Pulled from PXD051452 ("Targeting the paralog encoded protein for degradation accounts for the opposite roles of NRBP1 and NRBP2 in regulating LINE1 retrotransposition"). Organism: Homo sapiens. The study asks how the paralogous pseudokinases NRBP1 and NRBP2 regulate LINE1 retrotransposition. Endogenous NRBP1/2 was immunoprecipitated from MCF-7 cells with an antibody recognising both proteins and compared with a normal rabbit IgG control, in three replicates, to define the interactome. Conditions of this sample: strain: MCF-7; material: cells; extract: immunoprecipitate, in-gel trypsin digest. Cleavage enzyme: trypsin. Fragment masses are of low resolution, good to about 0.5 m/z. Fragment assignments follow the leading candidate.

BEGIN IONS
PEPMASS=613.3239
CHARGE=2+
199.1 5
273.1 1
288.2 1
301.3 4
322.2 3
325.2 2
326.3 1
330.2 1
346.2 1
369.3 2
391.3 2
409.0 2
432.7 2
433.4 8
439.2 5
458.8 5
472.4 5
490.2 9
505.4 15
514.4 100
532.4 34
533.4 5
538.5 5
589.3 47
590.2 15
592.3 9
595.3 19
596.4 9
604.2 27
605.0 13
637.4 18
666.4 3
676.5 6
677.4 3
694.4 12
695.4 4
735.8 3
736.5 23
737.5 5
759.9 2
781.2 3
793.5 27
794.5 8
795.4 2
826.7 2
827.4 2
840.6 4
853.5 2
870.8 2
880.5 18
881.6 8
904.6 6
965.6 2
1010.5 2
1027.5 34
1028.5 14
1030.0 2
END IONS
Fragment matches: 322.2 [y2], 532.4 [y4], 589.3 [y5], 736.5 [y6], 793.5 [y7], 880.5 [y8], 1027.5 [y9], 199.1 [b2], 433.4 [b4], 490.2 [b5], 637.4 [b6], 694.4 [b7], 904.6 [b9], 505.4 [y9-H2O 2+], 472.4 [b5-H2O], 676.5 [b7-H2O], 666.4 [a7], 514.4 [y4-H2O or y9 2+], 604.2 [precursor-H2O 2+], 533.4 [y4 isotope], 590.2 [y5 isotope], 695.4 [b7 isotope], 737.5 [y6 isotope], 794.5 [y7 isotope], 881.6 [y8 isotope], 1028.5 [y9 isotope]
Sequences that fit: {"VVFSGFGPIM[+15.9949]R": 0.99}
Modified residues: oxidation on M10; Chemical formula: C57H88N14O14S; Mass error: +0.6 ppm; Bonds covered: 7 of 10; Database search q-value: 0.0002; Protein match: Protein AF-17 (MLLT6, P55198); Neutral mass: 1224.633 Da; Residues the ladder does not order: P8-I9, M10-R11